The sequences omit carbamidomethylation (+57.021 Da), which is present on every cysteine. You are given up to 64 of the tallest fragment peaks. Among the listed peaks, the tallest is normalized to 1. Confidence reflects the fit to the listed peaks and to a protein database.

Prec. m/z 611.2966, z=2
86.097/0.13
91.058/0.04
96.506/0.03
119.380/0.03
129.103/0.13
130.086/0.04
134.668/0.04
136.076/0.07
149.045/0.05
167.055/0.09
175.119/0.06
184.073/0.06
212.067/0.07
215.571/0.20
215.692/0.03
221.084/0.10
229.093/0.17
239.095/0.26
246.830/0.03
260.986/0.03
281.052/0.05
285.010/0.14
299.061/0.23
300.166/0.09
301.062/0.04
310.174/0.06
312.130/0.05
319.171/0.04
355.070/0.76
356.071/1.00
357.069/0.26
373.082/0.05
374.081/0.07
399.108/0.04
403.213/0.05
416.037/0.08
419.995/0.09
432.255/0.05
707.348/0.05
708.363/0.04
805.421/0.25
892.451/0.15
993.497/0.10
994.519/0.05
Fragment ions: y1 +R at 175.119, y3 +GS at 319.171, y4 +I at 432.255, y6 +FE at 708.363, y7 +P at 805.421, y7++ at 403.213, y8 +S at 892.451, y9 +T at 993.497, b2 +NN at 229.093, b2-NH3 at 212.067, b3-H2O at 312.130, imm. L/I at 86.097
Assignment: NNTSPFEIGSR
Reliability: almost certain, 99%
Mods: none | Molecular formula: C51H80N16O19 | Monoisotopic mass: 1220.5786 Da | Precursor error: +0.1 ppm | Organism: Saccharomyces cerevisiae | Neutral mass: 1220.579 Da

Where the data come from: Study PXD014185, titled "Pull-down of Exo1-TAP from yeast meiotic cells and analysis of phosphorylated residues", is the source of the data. The sample under study is from Saccharomyces cerevisiae. Conditions of this sample: strain: VBD2070; material: meiotic cells; genotype: ndt80 deletion, Exo1-TAP, inducible CDC5; treatment: CDC5 induction; time: 8 h 15 min in meiosis (1 h 15 min after CDC5 induction); medium: sporulation medium; extract: Exo1-TAP pull-down, excised gel band. The protease here was trypsin. Mass spectrometer Q Exactive HF-X, fragmentation HCD.